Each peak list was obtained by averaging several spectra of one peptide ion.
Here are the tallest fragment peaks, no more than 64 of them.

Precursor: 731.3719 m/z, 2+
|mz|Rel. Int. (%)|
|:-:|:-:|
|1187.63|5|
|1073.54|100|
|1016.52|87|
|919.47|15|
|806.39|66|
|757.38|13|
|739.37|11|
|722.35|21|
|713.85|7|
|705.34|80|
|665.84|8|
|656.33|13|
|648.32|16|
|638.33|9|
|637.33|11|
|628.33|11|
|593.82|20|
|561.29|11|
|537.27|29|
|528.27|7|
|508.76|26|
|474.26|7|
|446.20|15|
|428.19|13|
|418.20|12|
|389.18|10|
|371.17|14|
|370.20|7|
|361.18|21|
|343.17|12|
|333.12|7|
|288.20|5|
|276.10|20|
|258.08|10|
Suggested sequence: MGSIGPLTGSSGEIR
Confidence in the match: high, 99%
Modified residues: none
Molecular formula: C60H104N18O22S
Intensity explained: 95%
Bond coverage: 12 of 14
Peak identities:
  288.20 y2
  474.26 y4
  561.29 y5
  648.32 y6
  705.34 y7
  806.39 y8
  919.47 y9
  1016.52 y10
  508.76 y10^2
  1073.54 y11
  537.27 y11^2
  593.82 y12^2
  637.33 y13^2
  665.84 y14^2
  276.10 b3
  389.18 b4
  446.20 b5
  656.33 b7
  757.38 b8
  528.27 y11-18^2
  258.08 b3-18
  371.17 b4-18
  428.19 b5-18
  638.33 b7-18
  739.37 b8-18
  361.18 a4
  418.20 a5
  628.33 a7
  722.35 precursor-18^2

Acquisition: organism=Zea mays. For these spectra the fragmentation method was CID.